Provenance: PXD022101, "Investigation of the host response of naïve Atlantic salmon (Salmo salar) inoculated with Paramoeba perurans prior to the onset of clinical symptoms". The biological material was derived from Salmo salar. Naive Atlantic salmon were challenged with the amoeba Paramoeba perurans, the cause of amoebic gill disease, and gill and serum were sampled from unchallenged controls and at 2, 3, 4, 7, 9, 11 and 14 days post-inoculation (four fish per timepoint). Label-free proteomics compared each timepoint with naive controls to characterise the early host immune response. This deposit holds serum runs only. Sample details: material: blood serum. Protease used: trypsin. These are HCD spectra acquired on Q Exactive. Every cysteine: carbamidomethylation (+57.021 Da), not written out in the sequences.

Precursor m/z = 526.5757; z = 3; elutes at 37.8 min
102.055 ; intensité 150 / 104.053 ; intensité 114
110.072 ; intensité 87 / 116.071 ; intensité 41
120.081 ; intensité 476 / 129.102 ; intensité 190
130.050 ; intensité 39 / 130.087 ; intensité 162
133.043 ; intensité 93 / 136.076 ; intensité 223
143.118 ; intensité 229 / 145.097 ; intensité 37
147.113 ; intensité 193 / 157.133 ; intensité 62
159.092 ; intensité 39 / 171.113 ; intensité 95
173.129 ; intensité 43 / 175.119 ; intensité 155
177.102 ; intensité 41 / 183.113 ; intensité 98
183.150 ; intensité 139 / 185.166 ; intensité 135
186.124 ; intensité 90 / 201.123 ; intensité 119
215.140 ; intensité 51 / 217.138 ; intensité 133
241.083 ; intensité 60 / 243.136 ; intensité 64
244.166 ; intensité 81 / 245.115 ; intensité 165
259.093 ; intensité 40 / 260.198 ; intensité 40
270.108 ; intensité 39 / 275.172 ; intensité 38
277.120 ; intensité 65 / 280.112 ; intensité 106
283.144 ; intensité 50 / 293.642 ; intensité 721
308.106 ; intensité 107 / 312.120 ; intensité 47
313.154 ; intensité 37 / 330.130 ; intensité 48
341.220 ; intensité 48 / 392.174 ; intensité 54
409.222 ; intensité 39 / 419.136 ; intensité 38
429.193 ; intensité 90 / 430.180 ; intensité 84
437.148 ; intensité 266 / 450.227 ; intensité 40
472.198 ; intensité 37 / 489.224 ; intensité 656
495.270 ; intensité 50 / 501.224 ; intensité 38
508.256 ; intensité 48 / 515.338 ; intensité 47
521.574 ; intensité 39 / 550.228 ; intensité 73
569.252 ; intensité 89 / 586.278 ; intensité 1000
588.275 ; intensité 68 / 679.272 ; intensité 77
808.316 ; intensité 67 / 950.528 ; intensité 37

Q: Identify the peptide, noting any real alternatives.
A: CFELEEALPPGCR [near certain]

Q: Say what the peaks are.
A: y(1) (175.119), y(3) (392.174), y(4) (489.224), y(4)^2+ (245.115), y(5) (586.278), y(5)^2+ (293.642), y(8)^2+ (450.227), b(2) (308.106), b(3) (437.148), b(4) (550.228), b(5) (679.272), b(6) (808.316), y(4)-NH3 (472.198), y(5)-NH3 (569.252), b(3)-H2O (419.136), a(1) (133.043), a(2) (280.112), internal EL-CO (215.140), internal EE-H2O (241.083), internal EL (243.136), internal EE (259.093), internal FE (277.120), internal EEA-H2O (312.120), internal EEA (330.130), immonium E (102.055), immonium F (120.081)

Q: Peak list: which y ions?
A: y1, y3, y4, y5 and y8.

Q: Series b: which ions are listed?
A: b2, b3, b4, b5 and b6.

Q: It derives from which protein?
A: Ectonucleotide pyrophosphatase/phosphodiesterase family member 2 isoform X1 (LOC100380685, A0A1S3M2P8), residues 59 to 71 (shared; other genes: 1).